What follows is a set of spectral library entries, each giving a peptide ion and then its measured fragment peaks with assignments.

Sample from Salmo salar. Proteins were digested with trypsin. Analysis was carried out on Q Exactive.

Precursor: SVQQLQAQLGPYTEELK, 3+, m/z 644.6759
159.113  59 "a2", 173.129  18, 187.108  23 "b2", 200.103  25 "internal-QA", 225.123  24, 233.129  26,
240.098  20, 242.150  63, 257.124  35 "internal-QQ", 260.197  22 "y2", 315.167  19 "b3", 353.182  29,
360.140  17 "internal-TEE", 370.209  17 "internal-QQL", 371.189  27, 440.224  27 "y7^2", 443.224  28 "b4", 481.234  12,
518.281  15 "y4", 538.302  12 "b5-H2O", 539.286  14 "b5-NH3", 552.277  15, 556.311  33 "b5", 590.309  28,
591.313  31, 619.332  44 "y5", 684.368  15 "b6", 703.395  35, 704.396  52, 745.461  13,
755.411  21 "b7", 782.396  29 "y6", 802.461  21, 803.464  34, 879.445  66 "y7", 916.552  27,
936.468  100 "y8", 1044.592  13, 1045.593  72, 1049.553  32 "y9"
Confidence: near certain

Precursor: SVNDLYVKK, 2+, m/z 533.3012
159.113  100 "a2", 175.119  33, 187.108  18 "b2", 210.025  19, 230.077  14, 245.077  11,
260.106  4, 275.208  15 "y2", 304.161  5, 331.219  5, 343.161  33 "internal-NDL", 351.127  3,
374.275  9 "y3", 403.232  17, 506.224  12 "internal-NDLY", 537.339  10 "y4", 563.258  39, 569.219  11,
609.257  5, 634.738  6, 650.423  9 "y5", 662.328  33, 684.760  3, 765.459  5,
777.352  37, 820.195  3, 879.493  30 "y7", 888.382  6, 899.310  4, 906.401  31
Confidence: near certain

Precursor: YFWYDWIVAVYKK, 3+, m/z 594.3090
159.091  100 "Imm-W", 171.113  15 "internal-VA", 175.086  23, 184.073  44, 187.087  12, 197.164  18,
210.025  34, 235.107  45, 270.181  20 "internal-VAV", 273.196  24, 275.208  25 "y2", 283.144  95 "a2",
292.165  46 "internal-YK", 305.127  17, 322.154  36, 334.151  17, 356.069  15, 375.206  11,
415.195  12 "internal-DWI", 430.139  8, 438.271  42 "y3", 448.151  22, 452.196  8, 465.177  38 "internal-WYD",
497.216  13 "b3", 537.338  22 "y4", 550.177  12, 576.328  26, 585.298  11, 606.235  8,
608.376  47 "y5", 697.241  25, 707.444  62 "y6", 810.321  13, 820.529  23 "y7", 907.348  10,
924.366  27, 1006.601  11 "y8", 1121.628  21 "y9", 1284.706  15 "y10"
Confidence: near certain

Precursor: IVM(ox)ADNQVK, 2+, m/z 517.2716
166.086  15, 175.119  22, 185.165  97 "a2", 203.103  41, 213.160  29 "b2", 231.097  31,
272.171  12, 296.197  4 "b3-CH4SO", 379.196  15, 387.198  20, 415.236  100, 420.780  14,
428.730  11, 470.331  10, 488.286  25 "y4", 512.213  4, 552.765  32, 576.207  5,
594.251  4, 603.309  17 "y5", 610.276  12, 659.810  16, 674.347  56 "y6", 712.458  10,
725.408  5, 730.358  13, 757.384  47 "y7-CH4SO", 805.357  12, 821.383  44 "y7", 856.461  4,
857.454  10, 920.439  4, 927.466  3, 928.469  4
Confidence: near certain